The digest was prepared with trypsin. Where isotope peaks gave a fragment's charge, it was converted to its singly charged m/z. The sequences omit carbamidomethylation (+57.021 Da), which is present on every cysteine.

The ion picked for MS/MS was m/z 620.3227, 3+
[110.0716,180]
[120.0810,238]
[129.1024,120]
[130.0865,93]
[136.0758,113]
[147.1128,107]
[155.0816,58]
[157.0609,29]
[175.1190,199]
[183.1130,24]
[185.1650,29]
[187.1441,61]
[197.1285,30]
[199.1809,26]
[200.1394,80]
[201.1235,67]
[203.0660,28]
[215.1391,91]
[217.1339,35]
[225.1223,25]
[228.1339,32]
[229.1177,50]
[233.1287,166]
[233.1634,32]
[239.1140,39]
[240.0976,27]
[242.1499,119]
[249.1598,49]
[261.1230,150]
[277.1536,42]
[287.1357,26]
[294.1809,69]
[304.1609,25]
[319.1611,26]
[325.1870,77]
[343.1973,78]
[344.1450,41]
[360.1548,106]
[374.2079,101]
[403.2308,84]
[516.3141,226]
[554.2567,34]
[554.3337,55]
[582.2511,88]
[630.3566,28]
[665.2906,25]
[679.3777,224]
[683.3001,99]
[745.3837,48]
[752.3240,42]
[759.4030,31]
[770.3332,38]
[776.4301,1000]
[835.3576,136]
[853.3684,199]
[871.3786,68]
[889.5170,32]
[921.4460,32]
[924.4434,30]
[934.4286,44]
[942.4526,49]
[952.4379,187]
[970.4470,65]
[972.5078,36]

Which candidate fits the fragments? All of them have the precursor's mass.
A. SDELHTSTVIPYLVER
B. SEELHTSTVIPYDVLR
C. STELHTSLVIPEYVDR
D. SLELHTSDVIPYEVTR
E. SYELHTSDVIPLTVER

Candidate A.

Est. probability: 99%
Peak labels: y6 776.43, y4 516.31, y5 679.38, y1 175.12, b8-18 853.37, b9-18 952.44, immonium H 110.07, int(PY-28) 233.13, int(PY) 261.12, immonium Y 136.08, int(IPY) 374.21, b6 683.30, b5 582.25, y3 403.23, b8 871.38, int(TV) 201.12, b9 970.45, int(VE) 229.12, a9 942.45, int(YL-28) 249.16, int(YL) 277.15, b7-18 752.32, int(HT) 239.11, b7 770.33, a5 554.26, y7 889.52, y6-17 759.40, y11-18(2+) 630.36, b2 203.07, y2-17 287.14, b6-18 665.29, y2 304.16, int(TV-18) 183.11